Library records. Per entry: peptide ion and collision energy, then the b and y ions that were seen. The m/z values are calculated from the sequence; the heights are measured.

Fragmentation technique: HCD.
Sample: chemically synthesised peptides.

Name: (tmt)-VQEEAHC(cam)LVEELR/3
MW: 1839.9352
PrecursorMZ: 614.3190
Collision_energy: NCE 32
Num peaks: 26
175.12 180 y1
288.20 529 y2
329.24 70 b1
417.25 110 y3
457.30 80 b2
459.74 30 y7^2
462.24 519 b6^2
528.27 839 y8^2
542.26 699 b7^2
546.29 250 y4
563.79 210 y9^2
586.34 240 b3
598.80 320 b8^2
628.31 30 y10^2
645.36 539 y5
648.33 160 b9^2
712.86 230 b10^2
715.38 599 b4
756.86 30 y12^2
758.44 759 y6
777.38 240 b11^2
786.42 999 b5
918.47 949 y7
923.48 100 b6
1055.53 110 y8
1126.57 40 y9

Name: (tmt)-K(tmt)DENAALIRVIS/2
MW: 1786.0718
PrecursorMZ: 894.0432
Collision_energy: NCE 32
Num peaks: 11
544.31 428 b6^2
587.43 285 b1
600.85 571 b7^2
657.40 285 b8^2
702.46 571 b2
735.45 856 b9^2
784.98 571 b10^2
841.52 999 b11^2
956.59 143 y9
1085.63 428 y10
1200.66 285 y11

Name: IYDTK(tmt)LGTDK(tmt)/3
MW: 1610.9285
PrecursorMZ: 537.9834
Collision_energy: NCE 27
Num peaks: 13
277.15 200 b2
376.28 200 y1
425.75 200 b5^2
482.29 100 b6^2
491.30 200 y2
560.36 100 y6^2
592.35 300 y3
610.88 200 y7^2
649.37 799 y4
668.40 999 y8^2
749.93 300 y9^2
762.46 300 y5
850.49 100 b5

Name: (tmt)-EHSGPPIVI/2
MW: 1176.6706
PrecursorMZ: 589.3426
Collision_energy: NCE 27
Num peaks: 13
231.17 60 y2
320.67 30 b4^2
369.19 190 b5^2
417.72 160 b6^2
441.31 10 y4
474.26 999 b7^2
496.27 40 b2
523.80 869 b8^2
538.36 50 y5
583.30 30 b3
640.33 90 b4
737.38 20 b5
947.51 60 b7

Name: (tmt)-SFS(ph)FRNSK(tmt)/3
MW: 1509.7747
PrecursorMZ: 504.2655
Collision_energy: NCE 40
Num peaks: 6
317.20 430 b1
367.23 150 y4^2
376.28 999 y1
440.76 719 y5^2
463.31 849 y2
577.35 969 y3